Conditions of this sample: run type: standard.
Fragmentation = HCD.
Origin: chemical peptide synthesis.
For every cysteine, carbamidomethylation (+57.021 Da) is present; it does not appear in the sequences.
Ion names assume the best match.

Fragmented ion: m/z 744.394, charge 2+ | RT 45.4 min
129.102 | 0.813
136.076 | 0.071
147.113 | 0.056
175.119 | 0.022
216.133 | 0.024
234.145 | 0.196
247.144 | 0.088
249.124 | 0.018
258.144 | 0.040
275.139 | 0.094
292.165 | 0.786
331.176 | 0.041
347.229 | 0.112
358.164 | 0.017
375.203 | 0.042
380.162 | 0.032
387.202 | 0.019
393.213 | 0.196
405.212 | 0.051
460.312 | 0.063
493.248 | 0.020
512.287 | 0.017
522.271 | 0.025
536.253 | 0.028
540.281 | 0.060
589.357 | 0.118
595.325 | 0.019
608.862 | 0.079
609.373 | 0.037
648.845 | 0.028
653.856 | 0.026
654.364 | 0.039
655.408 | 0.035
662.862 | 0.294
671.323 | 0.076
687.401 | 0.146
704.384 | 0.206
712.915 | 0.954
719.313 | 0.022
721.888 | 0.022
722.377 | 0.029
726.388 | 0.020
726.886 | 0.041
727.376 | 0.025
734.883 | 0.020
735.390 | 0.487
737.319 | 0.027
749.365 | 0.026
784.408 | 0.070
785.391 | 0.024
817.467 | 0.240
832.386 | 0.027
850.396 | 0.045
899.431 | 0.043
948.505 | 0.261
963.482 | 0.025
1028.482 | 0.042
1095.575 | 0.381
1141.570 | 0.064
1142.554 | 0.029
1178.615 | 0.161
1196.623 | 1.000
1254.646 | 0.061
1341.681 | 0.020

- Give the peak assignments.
  147.113 -> y1, 234.145 -> y2, 347.229 -> y3, 460.312 -> y4, 589.357 -> y5, 704.384 -> y6, 817.467 -> y7, 948.505 -> y8, 1095.575 -> y9, 1196.623 -> y10, 662.862 -> y11 2+, 292.165 -> b2, 393.213 -> b3, 540.281 -> b4, 671.323 -> b5, 784.408 -> b6, 899.431 -> b7, 1028.482 -> b8, 1141.570 -> b9, 1254.646 -> b10, 1341.681 -> b11, 129.102 -> y1-H2O, 216.133 -> y2-H2O, 1178.615 -> y10-H2O, 653.856 -> y11-H2O 2+, 275.139 -> b2-NH3, 375.203 -> b3-H2O, 522.271 -> b4-H2O, 512.287 -> a4, 735.390 -> precursor-H2O 2+, 249.124 -> internal TF, 358.164 -> internal IDE, 380.162 -> internal TFM, 493.248 -> internal TFMI, 136.076 -> imm. Y, 654.364 -> y11-H2O 2+ isotope

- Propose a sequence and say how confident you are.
  YKTFMIDEILSK [high, 99%]

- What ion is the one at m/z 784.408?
  m/z 784.408 is assigned as b6, that is, the first 6 residues (YKTFMI), charge 1+.